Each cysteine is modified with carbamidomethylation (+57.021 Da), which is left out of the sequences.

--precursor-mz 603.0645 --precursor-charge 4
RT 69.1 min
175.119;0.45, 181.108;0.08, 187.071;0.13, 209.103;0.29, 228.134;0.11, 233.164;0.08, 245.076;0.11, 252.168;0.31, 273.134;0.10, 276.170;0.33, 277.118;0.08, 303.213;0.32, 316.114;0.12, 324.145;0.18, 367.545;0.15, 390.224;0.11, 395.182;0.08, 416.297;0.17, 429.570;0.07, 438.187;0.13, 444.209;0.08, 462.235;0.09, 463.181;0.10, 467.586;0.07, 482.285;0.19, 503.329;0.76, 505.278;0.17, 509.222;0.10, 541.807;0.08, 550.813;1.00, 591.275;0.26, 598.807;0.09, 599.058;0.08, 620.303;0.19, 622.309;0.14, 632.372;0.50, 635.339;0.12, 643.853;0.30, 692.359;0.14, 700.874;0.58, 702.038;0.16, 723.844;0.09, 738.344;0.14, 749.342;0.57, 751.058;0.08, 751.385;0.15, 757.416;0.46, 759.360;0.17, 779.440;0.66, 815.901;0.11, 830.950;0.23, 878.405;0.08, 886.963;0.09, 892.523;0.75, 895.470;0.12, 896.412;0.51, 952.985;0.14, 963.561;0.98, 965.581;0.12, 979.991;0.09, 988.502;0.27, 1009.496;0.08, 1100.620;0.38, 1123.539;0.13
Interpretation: SAFKADEFLNWHALFESIKR 99%
Mods: none
Elemental formula: C113H165N29O30
Matched intensity: 93%
Bonds covered: 18 of 19
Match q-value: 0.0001
Source protein: Keratinocyte differentiation-associated protein (KRTDAP, P60985)
Organism: Homo sapiens
Identified fragments:
175.12	y1
181.11	HA-CO internal
187.07	AD internal
209.10	HA internal
228.13	LN internal
245.08	DE internal
252.17	y4^2
276.17	FK internal
277.12	EF internal
303.21	y2
316.11	ADE internal
324.15	WH internal
367.55	y9^3
390.22	y6^2
395.18	WHA internal
416.30	y3
429.57	y10^3
438.19	NWH internal
444.21	KADE internal
462.24	FKAD internal
463.18	ADEF internal
467.59	y11^3
482.29	y8^2
503.33	y4
505.28	b5
509.22	NWHA internal
541.81	y9-H2O^2
550.81	y9^2
598.81	precursor-NH3^4
599.06	precursor-NH3^4 13C
620.30	b6
632.37	y5
635.34	y10-NH3^2
643.85	y10^2
692.36	y11-NH3^2
700.87	y11^2
702.04	y17^3
723.84	b12^2
749.34	b7
751.06	y18^3
757.42	y12^2
759.36	b13^2
779.44	y6
815.90	b14^2
830.95	y13^2
878.41	b8-H2O
886.96	y14-NH3^2
892.52	y7
895.47	y14^2
896.41	b8
952.99	y15^2
963.56	y8
979.99	y16-NH3^2
988.50	y16^2
1009.50	b9
1100.62	y9
1123.54	b10

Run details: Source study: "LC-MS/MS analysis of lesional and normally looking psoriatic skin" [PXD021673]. Species of origin: Homo sapiens. Recorded for this sample: material: healthy skin; clinical group: healthy volunteer. The sample was digested using trypsin. These are HCD spectra acquired on Q Exactive.